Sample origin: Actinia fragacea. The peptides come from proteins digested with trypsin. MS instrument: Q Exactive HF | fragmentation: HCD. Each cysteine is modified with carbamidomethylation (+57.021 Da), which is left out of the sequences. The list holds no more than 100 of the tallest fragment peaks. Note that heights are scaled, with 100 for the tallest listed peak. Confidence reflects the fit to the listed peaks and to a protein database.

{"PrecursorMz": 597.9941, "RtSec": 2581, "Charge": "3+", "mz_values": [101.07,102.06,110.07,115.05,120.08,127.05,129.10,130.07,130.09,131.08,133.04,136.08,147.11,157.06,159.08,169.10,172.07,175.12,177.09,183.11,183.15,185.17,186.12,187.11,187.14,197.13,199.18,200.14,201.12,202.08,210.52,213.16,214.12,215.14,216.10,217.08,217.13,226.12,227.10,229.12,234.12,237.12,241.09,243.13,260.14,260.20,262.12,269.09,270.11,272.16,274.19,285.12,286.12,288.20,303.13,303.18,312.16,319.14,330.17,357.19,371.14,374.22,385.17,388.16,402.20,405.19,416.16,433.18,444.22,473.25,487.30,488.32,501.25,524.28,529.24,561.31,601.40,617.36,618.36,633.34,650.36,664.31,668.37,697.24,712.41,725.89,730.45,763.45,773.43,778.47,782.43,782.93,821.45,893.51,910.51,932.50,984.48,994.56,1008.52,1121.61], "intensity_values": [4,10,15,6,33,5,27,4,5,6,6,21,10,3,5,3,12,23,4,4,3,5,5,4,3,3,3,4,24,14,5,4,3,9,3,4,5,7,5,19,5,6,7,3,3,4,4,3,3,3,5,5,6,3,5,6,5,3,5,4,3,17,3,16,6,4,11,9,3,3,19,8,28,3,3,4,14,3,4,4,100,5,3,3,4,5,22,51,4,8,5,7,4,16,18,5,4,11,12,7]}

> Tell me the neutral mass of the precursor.
1790.960 Da; that is (m/z − 1.00728) times 3.

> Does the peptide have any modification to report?
No.

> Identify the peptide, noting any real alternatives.
VELDTLLDDKPIQHR
Certainty: very strong

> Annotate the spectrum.
101.07 -> Imm-Q, 102.06 -> Imm-E, 110.07 -> Imm-H, 175.12 -> y1, 201.12 -> a2, 229.12 -> b2, 312.16 -> internal LDT-H2O, 330.17 -> internal LDT, 561.31 -> y9²⁺, 633.34 -> y5-NH3, 668.37 -> y11²⁺, 725.89 -> y12²⁺, 773.43 -> y13-H2O²⁺, 778.47 -> y6, 782.43 -> y13²⁺, 782.93 -> y13²⁺ 13C, 893.51 -> y7, 1008.52 -> y8, 1121.61 -> y9

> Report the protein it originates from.
Gelsolin-like protein 1 (LOC116300251, A0A6P8IEX9, Actinia tenebrosa), residues 115 to 129 (not unique: other genes encoding it, 1).